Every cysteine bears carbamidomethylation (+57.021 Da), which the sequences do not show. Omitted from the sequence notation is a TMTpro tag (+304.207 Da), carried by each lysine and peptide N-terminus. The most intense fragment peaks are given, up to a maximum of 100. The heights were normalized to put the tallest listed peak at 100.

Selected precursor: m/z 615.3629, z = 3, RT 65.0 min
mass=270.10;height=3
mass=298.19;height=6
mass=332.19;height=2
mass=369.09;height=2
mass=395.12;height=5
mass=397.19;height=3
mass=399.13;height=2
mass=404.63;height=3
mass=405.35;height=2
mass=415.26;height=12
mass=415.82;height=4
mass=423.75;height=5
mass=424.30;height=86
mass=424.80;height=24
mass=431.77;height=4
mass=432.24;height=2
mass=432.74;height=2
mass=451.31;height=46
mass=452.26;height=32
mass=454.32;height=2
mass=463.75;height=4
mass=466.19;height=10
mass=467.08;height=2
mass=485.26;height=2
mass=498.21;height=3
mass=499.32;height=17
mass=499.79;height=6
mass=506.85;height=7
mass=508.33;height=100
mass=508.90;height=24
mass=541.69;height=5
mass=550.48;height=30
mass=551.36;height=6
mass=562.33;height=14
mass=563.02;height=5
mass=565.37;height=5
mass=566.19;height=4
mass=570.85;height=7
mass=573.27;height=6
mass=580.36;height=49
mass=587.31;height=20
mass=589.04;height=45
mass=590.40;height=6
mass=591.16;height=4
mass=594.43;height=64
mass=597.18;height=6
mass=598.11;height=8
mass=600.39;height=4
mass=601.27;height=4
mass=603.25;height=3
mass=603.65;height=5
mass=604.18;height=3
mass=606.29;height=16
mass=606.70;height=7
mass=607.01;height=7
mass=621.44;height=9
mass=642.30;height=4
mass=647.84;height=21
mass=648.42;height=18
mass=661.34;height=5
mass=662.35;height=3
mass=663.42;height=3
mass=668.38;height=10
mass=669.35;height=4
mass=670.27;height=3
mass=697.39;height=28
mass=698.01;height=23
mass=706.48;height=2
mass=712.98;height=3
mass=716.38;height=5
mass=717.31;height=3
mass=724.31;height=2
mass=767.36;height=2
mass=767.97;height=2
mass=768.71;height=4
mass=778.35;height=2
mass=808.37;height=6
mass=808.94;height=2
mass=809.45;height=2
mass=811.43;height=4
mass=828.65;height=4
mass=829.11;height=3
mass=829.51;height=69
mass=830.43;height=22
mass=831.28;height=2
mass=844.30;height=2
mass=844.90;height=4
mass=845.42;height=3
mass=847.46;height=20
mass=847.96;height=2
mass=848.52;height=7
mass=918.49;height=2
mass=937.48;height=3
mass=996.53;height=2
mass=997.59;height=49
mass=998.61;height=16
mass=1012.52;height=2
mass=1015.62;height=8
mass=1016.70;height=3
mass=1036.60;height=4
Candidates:
- QEPGLPAPEAVK	near certain
Elemental formula: C71[13C]14H140N16[15N]4O24
Explained intensity: 49%
Cleavages seen: 9 of 11
Source protein: Uncharacterized protein (KY5_2817c, A0A291Q8M1)
Protein positions: 121-132
Species: Streptomyces formicae
Precursor neutral mass: 1843.067 Da
Residues the ladder does not order: P3-G4, P8-E9
Ions assigned:
415.26  b5^2 or y5-H2O^2
424.30  y5^2
451.31  y1
499.32  b7^2 or y7-H2O^2
508.33  y7^2
550.48  y2
551.36  y2 isotope
562.33  b2
621.44  y3
647.84  b10^2
697.39  b11^2 or y11-H2O^2
706.48  y11^2
716.38  b4
717.31  b4 isotope
829.51  b5
830.43  b5 isotope
847.46  y5
918.49  y6
997.59  b7
998.61  b7 isotope
1015.62  y7
1016.70  y7 isotope

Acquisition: Biological source: Streptomyces formicae. Recorded for this sample: material: whole-cell biomass; medium: SFM agar; time: 5 days growth. Cleaved with trypsin. Which instrument and fragmentation? Orbitrap Eclipse and CID. Low-resolution MS/MS; allow 0.5 m/z on fragment masses.